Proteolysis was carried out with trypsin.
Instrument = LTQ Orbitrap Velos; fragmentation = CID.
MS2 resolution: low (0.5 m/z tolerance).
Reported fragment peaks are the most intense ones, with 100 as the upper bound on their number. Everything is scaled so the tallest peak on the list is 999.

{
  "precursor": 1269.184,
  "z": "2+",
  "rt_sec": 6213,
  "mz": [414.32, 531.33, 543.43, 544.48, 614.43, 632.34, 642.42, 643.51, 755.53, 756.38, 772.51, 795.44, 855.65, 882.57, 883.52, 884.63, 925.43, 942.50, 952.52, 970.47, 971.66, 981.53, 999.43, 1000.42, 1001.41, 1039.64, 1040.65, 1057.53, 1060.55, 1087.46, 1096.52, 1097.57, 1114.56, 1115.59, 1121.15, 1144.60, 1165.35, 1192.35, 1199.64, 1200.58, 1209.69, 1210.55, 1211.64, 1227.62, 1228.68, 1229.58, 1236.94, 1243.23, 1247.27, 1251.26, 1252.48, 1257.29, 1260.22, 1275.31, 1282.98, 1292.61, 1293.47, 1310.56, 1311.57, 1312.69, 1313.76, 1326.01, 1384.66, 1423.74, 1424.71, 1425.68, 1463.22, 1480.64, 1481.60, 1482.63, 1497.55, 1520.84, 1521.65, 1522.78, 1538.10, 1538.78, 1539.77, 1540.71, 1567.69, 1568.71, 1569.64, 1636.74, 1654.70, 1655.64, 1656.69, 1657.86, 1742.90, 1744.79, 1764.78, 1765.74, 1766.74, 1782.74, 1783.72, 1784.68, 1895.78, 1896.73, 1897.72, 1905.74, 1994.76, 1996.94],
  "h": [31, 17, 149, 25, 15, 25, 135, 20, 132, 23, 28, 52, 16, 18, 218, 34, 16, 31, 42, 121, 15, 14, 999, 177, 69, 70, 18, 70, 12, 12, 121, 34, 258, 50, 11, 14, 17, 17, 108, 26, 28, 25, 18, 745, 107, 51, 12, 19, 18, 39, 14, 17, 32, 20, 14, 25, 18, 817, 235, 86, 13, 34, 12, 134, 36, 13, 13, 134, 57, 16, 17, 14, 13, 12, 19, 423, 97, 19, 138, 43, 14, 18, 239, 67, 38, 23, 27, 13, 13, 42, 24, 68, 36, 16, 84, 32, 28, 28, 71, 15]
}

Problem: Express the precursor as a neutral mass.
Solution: It comes to 2536.353 Da, via (m/z − 1.00728) × 2.

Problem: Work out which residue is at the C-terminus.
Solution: Residue: arginine (R).

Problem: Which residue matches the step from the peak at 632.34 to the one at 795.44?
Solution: The gap comes to 163.10. The residue that fits is tyrosine (Y), residue mass 163.06.

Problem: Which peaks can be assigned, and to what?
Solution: y5 = 632.34, y6 = 795.44, y8 = 999.43, y11 = 1310.56, y13 = 1480.64, y14 = 1567.69, y15 = 1654.70, y16 = 1782.74, y17 = 1895.78, b2 = 414.32, b3 = 543.43, b4 = 642.42, b5 = 755.53, b6 = 883.52, b7 = 970.47, b8 = 1057.53, b9 = 1114.56, b10 = 1227.62, b13 = 1538.78, b15 = 1742.90, y11-H2O = 1292.61, y16-NH3 = 1765.74, b7-H2O = 952.52, b8-H2O = 1039.64, b9-H2O = 1096.52, b10-H2O = 1209.69, a10 = 1199.64, b12 or y12 = 1423.74, parent-H2O(2+) = 1260.22, b3 M+1 = 544.48, b4 M+1 = 643.51, b5 M+1 = 756.38, b6 M+1 = 884.63, b7 M+1 = 971.66, y8 M+1 = 1000.42, b9 M+1 = 1115.59, b10 M+1 = 1228.68, y11 M+1 = 1311.57, y13 M+1 = 1481.60, b13 M+1 = 1539.77, y14 M+1 = 1568.71, y15 M+1 = 1655.64, y16-NH3 M+1 = 1766.74, y16 M+1 = 1783.72, y17 M+1 = 1896.73

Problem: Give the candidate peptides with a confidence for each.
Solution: (tmt)-AIEVLQSSGLPVDGFYTQEVR
Assignment confidence: very strong

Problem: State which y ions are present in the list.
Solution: y5, y6, y8, y11, y13, y14, y15, y16 and y17.